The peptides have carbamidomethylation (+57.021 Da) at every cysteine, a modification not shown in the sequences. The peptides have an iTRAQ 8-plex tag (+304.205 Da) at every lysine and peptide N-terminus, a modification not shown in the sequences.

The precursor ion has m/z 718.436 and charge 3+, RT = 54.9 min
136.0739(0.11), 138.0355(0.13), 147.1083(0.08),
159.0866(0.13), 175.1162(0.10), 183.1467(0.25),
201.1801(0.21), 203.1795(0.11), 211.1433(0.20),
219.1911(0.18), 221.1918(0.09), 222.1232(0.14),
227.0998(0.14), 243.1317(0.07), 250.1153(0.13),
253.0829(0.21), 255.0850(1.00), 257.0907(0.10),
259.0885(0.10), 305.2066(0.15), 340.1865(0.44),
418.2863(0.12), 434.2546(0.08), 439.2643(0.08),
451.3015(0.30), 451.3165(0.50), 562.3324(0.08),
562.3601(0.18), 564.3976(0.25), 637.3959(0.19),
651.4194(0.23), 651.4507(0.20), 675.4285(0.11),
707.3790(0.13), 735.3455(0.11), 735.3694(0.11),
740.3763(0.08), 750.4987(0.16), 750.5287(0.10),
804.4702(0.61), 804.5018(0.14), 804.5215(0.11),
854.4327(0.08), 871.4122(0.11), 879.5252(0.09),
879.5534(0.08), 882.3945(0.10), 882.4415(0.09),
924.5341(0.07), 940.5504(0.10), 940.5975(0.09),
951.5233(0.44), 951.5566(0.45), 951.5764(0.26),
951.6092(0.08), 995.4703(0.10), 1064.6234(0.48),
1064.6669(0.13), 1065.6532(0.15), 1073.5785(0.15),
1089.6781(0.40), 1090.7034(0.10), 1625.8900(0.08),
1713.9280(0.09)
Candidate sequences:
* SLGIEFIPLEVSLK - toss-up
* SLGLEFIPLEVSLK - toss-up
Precursor neutral mass: 2152.286 Da
Fragment ions for the leading candidate:
340.1865 internal-PLE
451.3165 y1+
562.3601 b3+
564.3976 y2+
675.4285 b4+
750.4987 y4+
804.4702 b5+
879.5534 y5+
951.5566 b6+
1064.6234 b7+
1089.6781 y7+

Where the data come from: Origin (species): Arachis hypogaea. Cleavage enzyme: trypsin. Measurements were performed with TripleTOF 5600 as the instrument.